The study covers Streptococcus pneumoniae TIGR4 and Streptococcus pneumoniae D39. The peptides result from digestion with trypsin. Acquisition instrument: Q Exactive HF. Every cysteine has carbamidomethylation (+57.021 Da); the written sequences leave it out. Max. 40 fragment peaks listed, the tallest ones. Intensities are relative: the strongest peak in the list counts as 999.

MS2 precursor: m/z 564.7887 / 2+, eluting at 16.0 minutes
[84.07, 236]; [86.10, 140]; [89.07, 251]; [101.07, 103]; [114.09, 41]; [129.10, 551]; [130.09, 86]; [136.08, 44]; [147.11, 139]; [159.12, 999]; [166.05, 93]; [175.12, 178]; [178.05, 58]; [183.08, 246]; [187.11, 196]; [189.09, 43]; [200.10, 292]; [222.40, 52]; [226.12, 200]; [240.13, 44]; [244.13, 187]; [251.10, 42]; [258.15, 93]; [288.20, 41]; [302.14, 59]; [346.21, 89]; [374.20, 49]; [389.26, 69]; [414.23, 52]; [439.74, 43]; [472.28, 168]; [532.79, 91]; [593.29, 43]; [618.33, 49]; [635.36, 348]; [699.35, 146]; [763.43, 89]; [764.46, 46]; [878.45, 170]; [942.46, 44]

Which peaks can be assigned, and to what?
86.10  imm L/I
136.08  imm Y
159.12  a2+
175.12  y1+
187.11  b2+
288.20  y2+
302.14  b3+
389.26  y3+
414.23  y6++
472.28  y4-CH4SO+
532.79  precursor-CH4SO++
593.29  b5+
699.35  y5+
942.46  y7+

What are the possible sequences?
- SVDKYM(+15.99)TIR (prob. 99%)

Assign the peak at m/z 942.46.
The ion y7+ gives the peak at m/z 942.46; it corresponds to the last 7 residues (DKYMTIR), charge 1+.

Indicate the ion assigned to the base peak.
At m/z 159.12: a2+, corresponding to the first 2 residues (SV), charge 1+, minus CO.

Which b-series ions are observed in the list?
b2, b3 and b5.